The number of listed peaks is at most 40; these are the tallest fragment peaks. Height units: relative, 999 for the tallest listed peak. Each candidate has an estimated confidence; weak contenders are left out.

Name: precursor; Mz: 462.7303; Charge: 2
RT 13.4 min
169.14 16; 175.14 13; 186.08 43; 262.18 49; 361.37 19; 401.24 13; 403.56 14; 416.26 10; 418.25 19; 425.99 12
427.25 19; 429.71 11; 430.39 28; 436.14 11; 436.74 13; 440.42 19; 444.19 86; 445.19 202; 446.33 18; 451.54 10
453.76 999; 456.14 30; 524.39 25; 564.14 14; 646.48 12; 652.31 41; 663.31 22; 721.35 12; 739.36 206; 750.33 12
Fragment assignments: y2 262.18 | y4 524.39 | y5 652.31 | y6 739.36 | b2 186.08 | b6 663.31 | parent-H2O^2+ 453.76
Leading candidate: GQSQYVSR, 0.99
Chemical formula: C38H61N13O14
Theoretical neutral mass: 923.4461 Da
Share of listed intensity explained: 69%
Backbone bonds with an ion: 4 of 7
From protein: DUF5722 domain-containing protein (SAMN02745229_03740, A0A1M6EJ03)
Protein positions: 405-412
Species: Butyrivibrio fibrisolvens

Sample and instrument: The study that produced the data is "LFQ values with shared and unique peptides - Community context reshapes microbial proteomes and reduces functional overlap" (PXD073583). Conditions of this sample: medium: YCFA medium. Proteolysis was carried out with trypsin. The technique used to fragment the peptides was CID. Low-resolution MS/MS; allow 0.5 m/z on fragment masses.